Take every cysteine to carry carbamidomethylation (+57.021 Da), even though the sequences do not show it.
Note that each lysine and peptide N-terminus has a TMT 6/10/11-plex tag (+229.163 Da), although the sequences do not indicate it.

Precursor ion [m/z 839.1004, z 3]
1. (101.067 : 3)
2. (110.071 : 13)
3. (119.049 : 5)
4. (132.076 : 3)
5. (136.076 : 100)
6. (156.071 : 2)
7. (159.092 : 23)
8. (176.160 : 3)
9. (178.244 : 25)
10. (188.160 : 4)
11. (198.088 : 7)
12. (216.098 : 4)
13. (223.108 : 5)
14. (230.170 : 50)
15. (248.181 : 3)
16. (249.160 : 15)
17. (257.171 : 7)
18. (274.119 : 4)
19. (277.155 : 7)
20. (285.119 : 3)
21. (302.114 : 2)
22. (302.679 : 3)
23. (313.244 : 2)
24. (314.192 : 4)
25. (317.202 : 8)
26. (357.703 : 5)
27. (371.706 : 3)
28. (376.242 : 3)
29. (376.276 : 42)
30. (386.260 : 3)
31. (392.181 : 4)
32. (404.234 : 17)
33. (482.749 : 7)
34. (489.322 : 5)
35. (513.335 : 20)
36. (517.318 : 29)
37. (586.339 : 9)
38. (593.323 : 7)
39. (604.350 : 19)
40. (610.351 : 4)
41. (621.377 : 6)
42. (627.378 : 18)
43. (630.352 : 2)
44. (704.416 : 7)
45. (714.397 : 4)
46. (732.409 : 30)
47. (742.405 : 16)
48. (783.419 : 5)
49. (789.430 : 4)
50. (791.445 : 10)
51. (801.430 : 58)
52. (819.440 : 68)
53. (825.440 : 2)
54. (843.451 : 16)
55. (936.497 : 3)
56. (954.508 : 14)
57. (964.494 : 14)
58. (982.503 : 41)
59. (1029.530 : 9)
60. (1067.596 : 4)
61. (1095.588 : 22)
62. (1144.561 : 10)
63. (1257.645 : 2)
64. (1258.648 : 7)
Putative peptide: SSLSQSYLYIDWTDNHK
Confidence: almost certain
Competing matches: none found
Modifications: only the fixed ones
Molecular formula: C108[13C]8H173N25[15N]2O35
Monoisotopic mass: 2514.2796 Da
Precursor mass error: -0.1 ppm
Matched intensity: 88%
Bonds covered: 16 of 16
Source protein: Complement C5 (C5, P01031)
Protein positions: 458-474
Residues whose order the peaks leave open: none
Marked peaks: 110.07 Imm-H, 136.08 Imm-Y, 159.09 Imm-W, 198.09 internal SQ-H2O, 216.10 internal SQ, 230.17 tag ion, 249.16 internal YL-CO, 257.17 y2++, 274.12 internal DW-CO, 277.16 internal YL, 302.11 internal DW, 314.19 y3++, 317.20 b1+, 371.71 y4++, 376.24 a2+, 376.28 y1+, 392.18 internal YID, 404.23 b2+, 489.32 a3+, 513.34 y2+, 517.32 b3+, 586.34 b4-H2O+, 604.35 b4+, 610.35 y3-NH3+, 627.38 y3+, 704.42 a5+, 714.40 b5-H2O+, 732.41 b5+, 742.41 y4+, 791.45 a6+, 801.43 b6-H2O+, 819.44 b6+, 825.44 y5-H2O+, 843.45 y5+, 954.51 a7+, 964.49 b7-H2O+, 982.50 b7+, 1029.53 y6+, 1067.60 a8+, 1095.59 b8+, 1144.56 y7+, 1257.65 y8+, 1258.65 b9+

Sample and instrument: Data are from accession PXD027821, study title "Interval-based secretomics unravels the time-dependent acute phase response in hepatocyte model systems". The sample was obtained from Homo sapiens. Experimental condition: material: secretome (cell culture supernatant). Protease: trypsin. For these measurements the instrument was Q Exactive.